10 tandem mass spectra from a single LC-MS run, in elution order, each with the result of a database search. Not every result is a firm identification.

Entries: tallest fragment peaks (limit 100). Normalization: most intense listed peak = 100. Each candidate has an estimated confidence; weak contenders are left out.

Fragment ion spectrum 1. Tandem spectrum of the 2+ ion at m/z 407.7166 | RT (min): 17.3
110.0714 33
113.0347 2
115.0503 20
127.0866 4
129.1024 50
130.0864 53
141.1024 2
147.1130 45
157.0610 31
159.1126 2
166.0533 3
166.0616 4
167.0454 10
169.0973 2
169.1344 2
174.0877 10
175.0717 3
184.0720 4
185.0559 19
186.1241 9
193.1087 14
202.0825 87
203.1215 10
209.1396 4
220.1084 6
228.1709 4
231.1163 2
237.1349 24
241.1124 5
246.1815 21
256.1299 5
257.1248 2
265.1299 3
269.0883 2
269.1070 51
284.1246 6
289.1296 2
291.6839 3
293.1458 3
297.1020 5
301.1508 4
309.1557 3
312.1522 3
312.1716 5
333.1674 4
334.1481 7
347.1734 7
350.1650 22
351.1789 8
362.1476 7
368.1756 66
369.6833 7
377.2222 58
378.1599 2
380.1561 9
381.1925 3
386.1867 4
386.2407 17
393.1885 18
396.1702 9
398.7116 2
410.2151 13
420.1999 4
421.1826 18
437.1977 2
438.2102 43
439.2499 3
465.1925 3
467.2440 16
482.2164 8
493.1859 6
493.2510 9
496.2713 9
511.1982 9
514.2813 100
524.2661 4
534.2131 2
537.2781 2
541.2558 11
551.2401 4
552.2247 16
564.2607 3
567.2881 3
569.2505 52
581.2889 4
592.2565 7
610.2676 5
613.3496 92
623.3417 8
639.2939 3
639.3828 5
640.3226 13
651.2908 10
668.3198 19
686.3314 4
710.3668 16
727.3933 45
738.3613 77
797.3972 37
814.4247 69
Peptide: unknown

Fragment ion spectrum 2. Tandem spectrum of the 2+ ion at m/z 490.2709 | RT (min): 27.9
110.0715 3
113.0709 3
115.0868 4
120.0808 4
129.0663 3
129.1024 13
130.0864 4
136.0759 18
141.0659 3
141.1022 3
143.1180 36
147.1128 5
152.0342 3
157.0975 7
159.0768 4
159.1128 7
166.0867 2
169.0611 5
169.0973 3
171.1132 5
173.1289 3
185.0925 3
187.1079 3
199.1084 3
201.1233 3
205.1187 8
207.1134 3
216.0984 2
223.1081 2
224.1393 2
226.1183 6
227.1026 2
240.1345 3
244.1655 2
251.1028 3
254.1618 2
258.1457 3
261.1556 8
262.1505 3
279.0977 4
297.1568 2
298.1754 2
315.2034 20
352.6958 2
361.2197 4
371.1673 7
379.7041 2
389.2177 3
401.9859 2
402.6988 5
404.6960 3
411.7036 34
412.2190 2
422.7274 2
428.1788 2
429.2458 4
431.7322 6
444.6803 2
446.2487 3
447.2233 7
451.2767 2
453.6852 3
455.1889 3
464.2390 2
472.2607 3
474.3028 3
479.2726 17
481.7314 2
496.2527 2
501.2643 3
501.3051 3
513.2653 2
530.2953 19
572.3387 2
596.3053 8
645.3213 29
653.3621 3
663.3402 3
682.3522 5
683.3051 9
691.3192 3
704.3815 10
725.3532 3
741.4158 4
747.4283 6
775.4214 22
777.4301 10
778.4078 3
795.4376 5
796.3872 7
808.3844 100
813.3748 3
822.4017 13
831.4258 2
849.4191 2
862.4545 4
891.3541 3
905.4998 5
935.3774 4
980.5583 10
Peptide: RPPQPQASV [70%]
Peaks accounted for: 205.1187 is y2, 501.2643 is y5, 254.1618 is b2, 479.2726 is b4, 704.3815 is b6, 352.6958 is b6^2, 775.4214 is b7, 862.4545 is b8, 431.7322 is b8^2, 187.1079 is y2-18, 258.1457 is y3-18, 379.7041 is b7-17^2, 422.7274 is b8-18^2, 451.2767 is a4, 747.4283 is a7
Likely interfering peptide: AVYDTNPAK (2+, m/z 489.75): 147.1128 is y1, 171.1132 is b2, 315.2034 is y3, 429.2458 is y4, 530.2953 is y5, 645.3213 is y6, 808.3844 is y7

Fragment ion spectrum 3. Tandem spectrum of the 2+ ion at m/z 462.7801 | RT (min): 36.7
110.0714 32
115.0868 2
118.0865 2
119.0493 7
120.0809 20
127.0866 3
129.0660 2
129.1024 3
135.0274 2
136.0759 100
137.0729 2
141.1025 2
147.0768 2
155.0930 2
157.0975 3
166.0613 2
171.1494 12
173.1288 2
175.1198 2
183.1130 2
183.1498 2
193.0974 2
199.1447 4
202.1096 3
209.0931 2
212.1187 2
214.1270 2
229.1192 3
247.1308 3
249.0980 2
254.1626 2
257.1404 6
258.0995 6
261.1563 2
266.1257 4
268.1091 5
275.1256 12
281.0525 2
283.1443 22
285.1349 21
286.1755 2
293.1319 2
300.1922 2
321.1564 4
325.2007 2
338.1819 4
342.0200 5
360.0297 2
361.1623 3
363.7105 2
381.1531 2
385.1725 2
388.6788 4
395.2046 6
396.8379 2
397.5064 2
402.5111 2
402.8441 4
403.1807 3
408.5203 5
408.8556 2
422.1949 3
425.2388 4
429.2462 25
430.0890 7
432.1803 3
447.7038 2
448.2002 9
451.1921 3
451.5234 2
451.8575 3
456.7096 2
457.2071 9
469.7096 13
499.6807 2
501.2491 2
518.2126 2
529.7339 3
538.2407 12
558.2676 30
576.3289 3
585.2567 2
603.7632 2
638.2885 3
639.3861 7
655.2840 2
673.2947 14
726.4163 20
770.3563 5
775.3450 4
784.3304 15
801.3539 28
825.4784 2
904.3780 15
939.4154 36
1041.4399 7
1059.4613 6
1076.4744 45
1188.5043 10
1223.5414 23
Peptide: VVSPIPANK [75%]
Peaks accounted for: 261.1563 is y2, 429.2462 is y4, 639.3861 is y6, 726.4163 is y7, 363.7105 is y7^2, 825.4784 is y8, 199.1447 is b2, 286.1755 is b3, 129.1024 is y1-18, 171.1494 is a2
Likely interfering peptide: YFHHQDGYRY (3+, m/z 462.54): 338.1819 is y2, 448.2002 is b3, 501.2491 is y3, 558.2676 is y4, 585.2567 is b4, 673.2947 is y5, 801.3539 is y6

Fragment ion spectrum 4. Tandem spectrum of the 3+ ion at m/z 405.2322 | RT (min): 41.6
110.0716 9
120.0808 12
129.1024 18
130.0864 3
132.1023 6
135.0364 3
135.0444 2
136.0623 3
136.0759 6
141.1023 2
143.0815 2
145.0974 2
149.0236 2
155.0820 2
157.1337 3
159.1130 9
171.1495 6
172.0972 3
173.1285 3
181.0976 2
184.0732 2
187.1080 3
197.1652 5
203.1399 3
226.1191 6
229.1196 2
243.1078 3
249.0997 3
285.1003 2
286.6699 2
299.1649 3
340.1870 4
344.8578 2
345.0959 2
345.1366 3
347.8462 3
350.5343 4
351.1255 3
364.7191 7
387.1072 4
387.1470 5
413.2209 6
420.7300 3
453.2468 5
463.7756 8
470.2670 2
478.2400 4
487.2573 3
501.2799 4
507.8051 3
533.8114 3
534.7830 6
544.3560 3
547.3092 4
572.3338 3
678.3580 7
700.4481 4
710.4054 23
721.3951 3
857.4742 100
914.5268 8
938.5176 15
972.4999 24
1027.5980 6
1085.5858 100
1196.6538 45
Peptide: KLDERHRLF [95%]
Peaks accounted for: 572.3338 is y4, 286.6699 is y4^2, 364.7191 is y5^2, 857.4742 is y6, 972.4999 is y7, 1085.5858 is y8, 420.7300 is y6-17^2, 478.2400 is y7-17^2, 534.7830 is y8-17^2, 340.1870 is b3-17, 229.1196 is internal-LD, 110.0716 is imm H, 120.0808 is imm F

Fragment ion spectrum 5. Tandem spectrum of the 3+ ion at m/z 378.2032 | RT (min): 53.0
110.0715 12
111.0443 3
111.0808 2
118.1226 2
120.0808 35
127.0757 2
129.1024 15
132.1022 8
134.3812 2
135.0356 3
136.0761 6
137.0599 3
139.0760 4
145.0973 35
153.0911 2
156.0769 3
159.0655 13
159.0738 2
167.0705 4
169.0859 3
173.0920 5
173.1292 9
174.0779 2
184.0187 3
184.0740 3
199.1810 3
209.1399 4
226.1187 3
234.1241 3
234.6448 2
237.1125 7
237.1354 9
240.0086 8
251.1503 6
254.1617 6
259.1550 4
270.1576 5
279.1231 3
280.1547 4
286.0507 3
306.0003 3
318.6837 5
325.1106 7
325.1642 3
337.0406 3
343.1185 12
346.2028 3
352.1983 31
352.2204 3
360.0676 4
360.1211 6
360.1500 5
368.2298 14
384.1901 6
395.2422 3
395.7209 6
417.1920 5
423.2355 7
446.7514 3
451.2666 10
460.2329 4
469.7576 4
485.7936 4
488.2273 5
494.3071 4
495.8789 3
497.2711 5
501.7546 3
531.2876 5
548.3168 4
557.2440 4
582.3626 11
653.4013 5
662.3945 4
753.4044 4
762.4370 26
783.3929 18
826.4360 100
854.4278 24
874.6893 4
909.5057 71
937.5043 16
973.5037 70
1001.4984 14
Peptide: RPERPM(ox)AFL [75%]
Peaks accounted for: 132.1022 is y1, 254.1617 is b2, 270.1576 is b4^2, 318.6837 is b5^2, 783.3929 is b6, 854.4278 is b7, 1001.4984 is b8, 237.1354 is b2-17, 937.5043 is b8-64, 826.4360 is a7, 973.5037 is a8, 120.0808 is imm F

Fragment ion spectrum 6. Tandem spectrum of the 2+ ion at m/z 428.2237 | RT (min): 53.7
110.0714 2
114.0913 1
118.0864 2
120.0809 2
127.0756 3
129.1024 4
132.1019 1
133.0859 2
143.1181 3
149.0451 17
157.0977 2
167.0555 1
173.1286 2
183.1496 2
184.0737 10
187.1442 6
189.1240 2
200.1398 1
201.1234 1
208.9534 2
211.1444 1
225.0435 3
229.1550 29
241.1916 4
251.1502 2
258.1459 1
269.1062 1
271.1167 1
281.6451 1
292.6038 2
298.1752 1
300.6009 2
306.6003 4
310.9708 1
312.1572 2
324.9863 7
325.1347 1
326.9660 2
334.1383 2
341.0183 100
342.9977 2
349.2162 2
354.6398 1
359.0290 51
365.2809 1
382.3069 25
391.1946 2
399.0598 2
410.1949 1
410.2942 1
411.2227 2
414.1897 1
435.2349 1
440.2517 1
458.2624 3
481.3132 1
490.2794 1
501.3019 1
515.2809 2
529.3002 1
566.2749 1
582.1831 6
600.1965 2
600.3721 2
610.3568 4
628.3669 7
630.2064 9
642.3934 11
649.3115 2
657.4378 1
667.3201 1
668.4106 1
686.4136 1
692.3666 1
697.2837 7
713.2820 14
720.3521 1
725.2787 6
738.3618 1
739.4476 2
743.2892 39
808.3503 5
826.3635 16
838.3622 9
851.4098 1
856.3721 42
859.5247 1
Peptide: SPLHMTAV [60%]
Peaks accounted for: 118.0864 is y1, 189.1240 is y2, 298.1752 is b3, 435.2349 is b4, 566.2749 is b5, 667.3201 is b6, 738.3618 is b7, 649.3115 is b6-18, 720.3521 is b7-18, 157.0977 is a2, 110.0714 is imm H

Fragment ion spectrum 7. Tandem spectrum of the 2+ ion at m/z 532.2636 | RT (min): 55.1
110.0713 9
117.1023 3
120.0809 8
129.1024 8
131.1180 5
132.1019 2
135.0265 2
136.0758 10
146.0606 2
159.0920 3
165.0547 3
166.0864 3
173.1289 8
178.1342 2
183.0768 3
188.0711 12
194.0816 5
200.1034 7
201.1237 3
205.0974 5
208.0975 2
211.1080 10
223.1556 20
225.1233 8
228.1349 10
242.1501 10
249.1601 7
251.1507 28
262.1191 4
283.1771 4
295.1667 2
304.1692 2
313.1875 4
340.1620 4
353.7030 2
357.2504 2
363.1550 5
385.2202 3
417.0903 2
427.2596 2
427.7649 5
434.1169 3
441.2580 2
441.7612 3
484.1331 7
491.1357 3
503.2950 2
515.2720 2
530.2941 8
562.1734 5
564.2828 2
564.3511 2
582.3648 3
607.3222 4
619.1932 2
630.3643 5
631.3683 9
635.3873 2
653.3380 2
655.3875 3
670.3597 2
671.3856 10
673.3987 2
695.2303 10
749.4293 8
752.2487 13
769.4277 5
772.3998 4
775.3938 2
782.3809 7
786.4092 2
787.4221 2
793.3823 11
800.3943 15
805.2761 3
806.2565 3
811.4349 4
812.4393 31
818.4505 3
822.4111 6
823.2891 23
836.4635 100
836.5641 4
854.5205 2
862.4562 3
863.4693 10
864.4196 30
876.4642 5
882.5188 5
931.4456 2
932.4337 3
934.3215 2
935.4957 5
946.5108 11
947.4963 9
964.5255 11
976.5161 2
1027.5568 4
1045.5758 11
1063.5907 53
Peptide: no confident match
Some peaks fit a peptide that may have been co-isolated: VQSNARLLY (2+, m/z 532.30): 228.1349 is b2, 295.1667 is y2, 564.3511 is y4, 635.3873 is y5, 749.4293 is y6, 769.4277 is b7, 836.4635 is y7, 882.5188 is b8, 964.5255 is y8

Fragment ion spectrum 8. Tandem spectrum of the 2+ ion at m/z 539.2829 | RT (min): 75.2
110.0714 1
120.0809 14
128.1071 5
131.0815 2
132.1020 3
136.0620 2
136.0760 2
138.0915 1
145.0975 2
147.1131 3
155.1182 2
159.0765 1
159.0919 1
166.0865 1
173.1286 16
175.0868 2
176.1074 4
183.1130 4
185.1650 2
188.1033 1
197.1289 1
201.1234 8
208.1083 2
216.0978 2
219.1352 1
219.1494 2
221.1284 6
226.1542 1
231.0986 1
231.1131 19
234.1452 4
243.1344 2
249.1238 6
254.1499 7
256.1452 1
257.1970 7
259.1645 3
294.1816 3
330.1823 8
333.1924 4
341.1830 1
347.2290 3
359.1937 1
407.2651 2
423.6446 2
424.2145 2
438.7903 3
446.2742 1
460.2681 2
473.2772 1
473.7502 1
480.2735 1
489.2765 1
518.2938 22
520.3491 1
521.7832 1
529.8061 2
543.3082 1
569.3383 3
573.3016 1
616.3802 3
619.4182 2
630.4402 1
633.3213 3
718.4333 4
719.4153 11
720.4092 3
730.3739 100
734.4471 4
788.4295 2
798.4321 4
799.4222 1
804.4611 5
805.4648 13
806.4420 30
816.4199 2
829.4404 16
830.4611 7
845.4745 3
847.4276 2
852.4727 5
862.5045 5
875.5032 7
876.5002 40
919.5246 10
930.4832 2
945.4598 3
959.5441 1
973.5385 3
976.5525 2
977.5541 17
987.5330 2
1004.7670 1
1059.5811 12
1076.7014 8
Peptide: FTVPDTREL [98%]
Peaks accounted for: 132.1020 is y1, 518.2938 is y4, 633.3213 is y5, 730.3739 is y6, 829.4404 is y7, 930.4832 is y8, 249.1238 is b2, 243.1344 is y2-18, 231.1131 is b2-18, 330.1823 is b3-18, 221.1284 is a2, 120.0809 is imm F
Likely interfering peptide: VTASTGLLWK (2+, m/z 538.31): 147.1131 is y1, 201.1234 is b2, 333.1924 is y2, 359.1937 is b4, 446.2742 is y3, 616.3802 is y5, 804.4611 is y7, 875.5032 is y8, 976.5525 is y9

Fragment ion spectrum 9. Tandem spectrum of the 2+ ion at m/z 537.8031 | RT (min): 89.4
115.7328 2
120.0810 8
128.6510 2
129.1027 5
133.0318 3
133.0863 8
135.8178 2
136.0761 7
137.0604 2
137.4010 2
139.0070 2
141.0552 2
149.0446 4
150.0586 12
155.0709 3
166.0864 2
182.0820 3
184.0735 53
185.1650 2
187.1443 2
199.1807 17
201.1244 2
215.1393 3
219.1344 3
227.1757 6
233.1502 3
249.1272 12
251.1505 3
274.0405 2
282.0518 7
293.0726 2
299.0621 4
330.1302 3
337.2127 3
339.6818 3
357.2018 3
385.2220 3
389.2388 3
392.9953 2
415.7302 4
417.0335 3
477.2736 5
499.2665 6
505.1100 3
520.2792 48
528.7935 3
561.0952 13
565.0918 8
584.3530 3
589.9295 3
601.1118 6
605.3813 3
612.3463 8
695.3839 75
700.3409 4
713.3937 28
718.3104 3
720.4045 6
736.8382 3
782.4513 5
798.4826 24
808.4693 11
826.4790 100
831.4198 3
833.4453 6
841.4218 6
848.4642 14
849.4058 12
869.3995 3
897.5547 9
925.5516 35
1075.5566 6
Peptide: RLDNITLVM [95%]
Peaks accounted for: 150.0586 is y1, 249.1272 is y2, 385.2220 is b3, 499.2665 is b4, 612.3463 is b5, 713.3937 is b6, 357.2018 is b6^2, 826.4790 is b7, 925.5516 is b8, 695.3839 is b6-18, 808.4693 is b7-18, 584.3530 is a5, 798.4826 is a7, 897.5547 is a8, 528.7935 is parent-18^2, 187.1443 is internal-IT-28, 215.1393 is internal-IT

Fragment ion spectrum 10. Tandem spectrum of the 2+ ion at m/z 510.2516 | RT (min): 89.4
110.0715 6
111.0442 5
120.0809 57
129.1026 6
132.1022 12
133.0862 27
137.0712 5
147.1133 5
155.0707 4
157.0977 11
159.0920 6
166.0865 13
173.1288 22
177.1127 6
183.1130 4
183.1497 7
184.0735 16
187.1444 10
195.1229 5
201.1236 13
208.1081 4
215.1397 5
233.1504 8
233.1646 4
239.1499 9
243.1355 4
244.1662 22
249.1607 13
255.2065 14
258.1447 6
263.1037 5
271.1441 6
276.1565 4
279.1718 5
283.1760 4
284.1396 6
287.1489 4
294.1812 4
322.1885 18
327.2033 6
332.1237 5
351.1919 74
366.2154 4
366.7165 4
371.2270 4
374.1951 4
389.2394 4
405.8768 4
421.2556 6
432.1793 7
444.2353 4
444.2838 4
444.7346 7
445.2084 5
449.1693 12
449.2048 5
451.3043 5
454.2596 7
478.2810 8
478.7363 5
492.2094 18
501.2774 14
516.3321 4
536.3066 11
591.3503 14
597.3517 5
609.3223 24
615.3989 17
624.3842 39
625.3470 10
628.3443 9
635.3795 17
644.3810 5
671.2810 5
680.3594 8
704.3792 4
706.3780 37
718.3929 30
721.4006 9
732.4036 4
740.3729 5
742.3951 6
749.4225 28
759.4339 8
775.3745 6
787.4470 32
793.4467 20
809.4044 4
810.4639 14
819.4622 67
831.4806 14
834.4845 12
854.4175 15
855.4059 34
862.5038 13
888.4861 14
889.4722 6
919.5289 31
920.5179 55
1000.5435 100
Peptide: ALHVGFDNF [90%]
Peaks accounted for: 166.0865 is y1, 322.1885 is b3, 421.2556 is b4, 478.2810 is b5, 625.3470 is b6, 740.3729 is b7, 854.4175 is b8, 263.1037 is y2-17, 597.3517 is a6, 110.0715 is imm H, 120.0809 is imm F

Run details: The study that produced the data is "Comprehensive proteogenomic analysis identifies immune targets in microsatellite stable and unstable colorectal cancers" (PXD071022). Sample from Homo sapiens. Conditions of this sample: material: primary tumor tissue (colon); clinical group: gastrointestinal stromal tumor; extract: HLA class I peptides (W6/32 immunoprecipitation). No protease was used to prepare these peptides. Acquisition instrument: Orbitrap Ascend.